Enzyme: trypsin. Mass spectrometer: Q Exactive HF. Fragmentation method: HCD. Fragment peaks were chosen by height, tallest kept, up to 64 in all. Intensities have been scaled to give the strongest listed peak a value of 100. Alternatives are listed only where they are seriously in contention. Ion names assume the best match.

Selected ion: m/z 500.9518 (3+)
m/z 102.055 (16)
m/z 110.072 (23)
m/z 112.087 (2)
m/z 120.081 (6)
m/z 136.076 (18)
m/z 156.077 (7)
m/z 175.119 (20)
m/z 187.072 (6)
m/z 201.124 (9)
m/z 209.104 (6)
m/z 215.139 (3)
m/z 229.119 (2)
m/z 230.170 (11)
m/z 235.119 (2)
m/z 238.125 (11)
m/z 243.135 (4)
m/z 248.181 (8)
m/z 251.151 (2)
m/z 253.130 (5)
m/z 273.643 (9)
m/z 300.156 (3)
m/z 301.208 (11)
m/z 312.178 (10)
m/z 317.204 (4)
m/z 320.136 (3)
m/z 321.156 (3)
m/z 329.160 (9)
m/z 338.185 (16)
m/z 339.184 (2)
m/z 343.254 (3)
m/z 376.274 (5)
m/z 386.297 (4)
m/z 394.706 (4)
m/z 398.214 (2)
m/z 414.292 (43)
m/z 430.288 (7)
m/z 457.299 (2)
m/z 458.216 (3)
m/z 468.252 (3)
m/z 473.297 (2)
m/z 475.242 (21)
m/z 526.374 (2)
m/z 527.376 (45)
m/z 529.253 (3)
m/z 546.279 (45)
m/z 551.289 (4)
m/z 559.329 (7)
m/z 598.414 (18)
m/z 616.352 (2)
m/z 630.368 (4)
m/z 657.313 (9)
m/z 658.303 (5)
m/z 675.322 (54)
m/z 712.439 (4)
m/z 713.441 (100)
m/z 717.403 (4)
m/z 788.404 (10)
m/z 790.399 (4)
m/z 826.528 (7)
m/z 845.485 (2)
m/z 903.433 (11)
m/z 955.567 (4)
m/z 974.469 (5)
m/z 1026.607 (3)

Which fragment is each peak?
175.119 y1 +R, 338.185 y2 +Y, 475.242 y3 +H, 238.125 y3²⁺, 546.279 y4 +A, 273.643 y4²⁺, 675.322 y5 +E, 788.404 y6 +I, 394.706 y6²⁺, 903.433 y7 +D, 974.469 y8 +A, 301.208 b1 +(+229.16)-A, 414.292 b2 +L, 527.376 b3 +L, 598.414 b4 +A, 713.441 b5 +D, 826.528 b6 +I, 955.567 b7 +E, 1026.607 b8 +A, 321.156 y2-NH3, 458.216 y3-NH3, 529.253 y4-NH3, 657.313 y5-H2O, 329.160 y5-H2O²⁺, 386.297 a2, 187.072 internal-AD, 201.124 internal-DI-CO, 209.104 internal-AH, 215.139 internal-IE-CO, 229.119 internal-DI, 243.135 internal-IE, 300.156 internal-LAD, 102.055 immonium E, 110.072 immonium H, 112.087 immonium R-NH3, 136.076 immonium Y, 230.170 whole tag

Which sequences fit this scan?
(+229.16)-ALLADIEAHYR (0.99)

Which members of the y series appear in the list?
y1, y2, y3, y4, y5, y6, y7 and y8.

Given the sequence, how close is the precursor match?
Error +2.4 ppm vs. calculated m/z 500.9506.

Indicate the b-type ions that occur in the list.
b1, b2, b3, b4, b5, b6, b7 and b8.

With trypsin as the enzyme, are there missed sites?
The peptide contains none.